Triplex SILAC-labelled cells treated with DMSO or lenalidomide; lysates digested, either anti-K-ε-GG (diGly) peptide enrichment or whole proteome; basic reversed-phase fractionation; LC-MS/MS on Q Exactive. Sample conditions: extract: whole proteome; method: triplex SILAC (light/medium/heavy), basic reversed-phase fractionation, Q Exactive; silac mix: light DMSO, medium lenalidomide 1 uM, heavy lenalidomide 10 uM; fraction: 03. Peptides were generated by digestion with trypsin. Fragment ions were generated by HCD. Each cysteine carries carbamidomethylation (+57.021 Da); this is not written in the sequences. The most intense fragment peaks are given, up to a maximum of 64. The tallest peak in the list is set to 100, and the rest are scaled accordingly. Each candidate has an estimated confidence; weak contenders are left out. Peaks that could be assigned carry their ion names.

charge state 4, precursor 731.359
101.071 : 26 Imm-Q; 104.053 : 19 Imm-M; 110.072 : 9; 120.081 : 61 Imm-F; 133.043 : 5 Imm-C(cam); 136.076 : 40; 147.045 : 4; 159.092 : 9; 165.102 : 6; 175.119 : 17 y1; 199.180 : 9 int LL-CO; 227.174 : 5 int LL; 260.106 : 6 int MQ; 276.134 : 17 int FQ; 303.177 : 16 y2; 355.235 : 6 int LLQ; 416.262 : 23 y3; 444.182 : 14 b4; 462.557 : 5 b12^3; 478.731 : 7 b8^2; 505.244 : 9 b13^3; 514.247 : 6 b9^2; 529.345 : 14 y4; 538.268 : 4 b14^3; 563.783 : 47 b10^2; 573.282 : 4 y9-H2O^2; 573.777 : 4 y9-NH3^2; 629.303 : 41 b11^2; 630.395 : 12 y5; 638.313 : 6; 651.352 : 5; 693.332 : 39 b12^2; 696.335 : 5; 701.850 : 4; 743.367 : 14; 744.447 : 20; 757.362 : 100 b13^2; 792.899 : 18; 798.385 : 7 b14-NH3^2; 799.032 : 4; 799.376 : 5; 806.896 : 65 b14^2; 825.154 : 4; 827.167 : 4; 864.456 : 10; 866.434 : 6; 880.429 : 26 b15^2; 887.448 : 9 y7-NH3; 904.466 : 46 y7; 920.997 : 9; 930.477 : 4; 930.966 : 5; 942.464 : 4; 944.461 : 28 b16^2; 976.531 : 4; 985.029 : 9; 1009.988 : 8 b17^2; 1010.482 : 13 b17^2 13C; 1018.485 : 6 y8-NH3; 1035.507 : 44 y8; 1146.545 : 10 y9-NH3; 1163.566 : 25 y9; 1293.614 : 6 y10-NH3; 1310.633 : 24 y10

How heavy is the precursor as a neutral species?
That works out to 2921.407 Da: (m/z − 1.00728) × 4.

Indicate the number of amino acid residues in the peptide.
24 residues.

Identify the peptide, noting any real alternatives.
GRDDLRQDAVMQQVFQMCNTLLQR
Conf.: 0.99
Not ruled out: -

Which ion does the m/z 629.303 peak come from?
At m/z 629.303: b11^2, corresponding to the first 11 residues (GRDDLRQDAVM), charge 2+.